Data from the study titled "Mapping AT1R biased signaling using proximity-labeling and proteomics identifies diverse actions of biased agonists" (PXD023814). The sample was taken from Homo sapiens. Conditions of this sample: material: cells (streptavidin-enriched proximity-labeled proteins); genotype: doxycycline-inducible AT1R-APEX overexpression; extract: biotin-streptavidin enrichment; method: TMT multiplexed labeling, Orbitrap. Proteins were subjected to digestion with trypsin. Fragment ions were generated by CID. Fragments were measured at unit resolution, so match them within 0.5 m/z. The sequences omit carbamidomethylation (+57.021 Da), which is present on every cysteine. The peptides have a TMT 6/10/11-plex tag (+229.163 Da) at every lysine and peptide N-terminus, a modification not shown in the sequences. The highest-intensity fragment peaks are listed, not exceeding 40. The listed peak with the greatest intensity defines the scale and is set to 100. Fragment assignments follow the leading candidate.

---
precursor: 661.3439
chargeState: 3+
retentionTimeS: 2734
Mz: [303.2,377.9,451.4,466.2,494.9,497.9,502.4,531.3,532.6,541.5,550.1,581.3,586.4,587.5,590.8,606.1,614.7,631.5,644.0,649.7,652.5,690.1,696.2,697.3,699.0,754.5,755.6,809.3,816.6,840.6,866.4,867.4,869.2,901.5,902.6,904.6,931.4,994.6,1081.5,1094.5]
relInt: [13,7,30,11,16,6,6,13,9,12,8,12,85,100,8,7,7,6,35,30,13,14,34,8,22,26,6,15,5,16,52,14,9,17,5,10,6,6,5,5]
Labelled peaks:
- y3, 303.2
- b7^2, 451.4
- y4, 466.2
- b8^2, 494.9
- y9^2, 497.9
- y10^2, 541.5
- y5, 581.3
- b4, 586.4
- b10^2, 587.5
- y11^2, 614.7
- b11^2, 644.0
- y6, 696.2
- y6+i, 697.3
- y13^2, 699.0
- b6, 754.5
- b6+i, 755.6
- y7, 809.3
- b14^2, 840.6
- y8, 866.4
- y8+i, 867.4
- b15^2, 869.2
- b7, 901.5
- b7+i, 902.6
- b16^2, 904.6
- y9, 994.6
- y10, 1081.5
Interpretation: SVAVPAFSQGLDDYGAR (99%)
PTMs: only the fixed ones
Theoretical neutral mass: 1981.0108 Da
Share of listed intensity explained: 81%
Backbone bonds with an ion: 12 of 16
Taxon: Homo sapiens
Precursor neutral mass: 1981.010 Da
Specificity: one end was not made by the enzyme